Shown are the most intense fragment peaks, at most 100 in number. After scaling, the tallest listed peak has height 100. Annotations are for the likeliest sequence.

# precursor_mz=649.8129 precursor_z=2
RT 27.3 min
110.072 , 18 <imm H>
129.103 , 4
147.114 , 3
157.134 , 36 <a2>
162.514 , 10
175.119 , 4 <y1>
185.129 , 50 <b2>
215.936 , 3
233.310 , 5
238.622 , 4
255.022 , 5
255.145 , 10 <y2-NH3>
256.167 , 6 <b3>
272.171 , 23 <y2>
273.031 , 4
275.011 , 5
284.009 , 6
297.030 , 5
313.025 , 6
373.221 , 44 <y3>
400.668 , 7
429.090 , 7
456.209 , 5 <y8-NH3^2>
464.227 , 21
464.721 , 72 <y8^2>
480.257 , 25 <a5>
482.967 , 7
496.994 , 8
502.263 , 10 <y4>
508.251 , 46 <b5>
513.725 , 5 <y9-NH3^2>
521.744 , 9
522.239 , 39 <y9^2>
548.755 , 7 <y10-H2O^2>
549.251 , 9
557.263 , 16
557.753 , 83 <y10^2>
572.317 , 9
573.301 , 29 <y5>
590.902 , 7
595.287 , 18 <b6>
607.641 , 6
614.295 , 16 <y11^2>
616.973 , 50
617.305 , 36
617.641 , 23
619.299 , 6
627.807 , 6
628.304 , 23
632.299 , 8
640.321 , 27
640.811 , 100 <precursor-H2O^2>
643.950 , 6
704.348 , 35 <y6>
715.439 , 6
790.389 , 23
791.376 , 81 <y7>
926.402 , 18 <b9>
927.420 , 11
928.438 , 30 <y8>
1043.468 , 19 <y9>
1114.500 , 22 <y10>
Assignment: ALADHSMAQ[Deamidated]TPR, very high, 99%
Modified residues: deamidation on Q9
Calculated mass: 1297.6085 Da
Precursor error: +2.1 ppm
Explained intensity: 68%
Backbone bonds with an ion: 11 of 11
Protein: Signal recognition particle receptor subunit alpha (SRPRA, P08240)
Protein's organism: Homo sapiens
Order taken from the database: none

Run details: Biological source: Homo sapiens. Digest: trypsin. Fragmentation by HCD.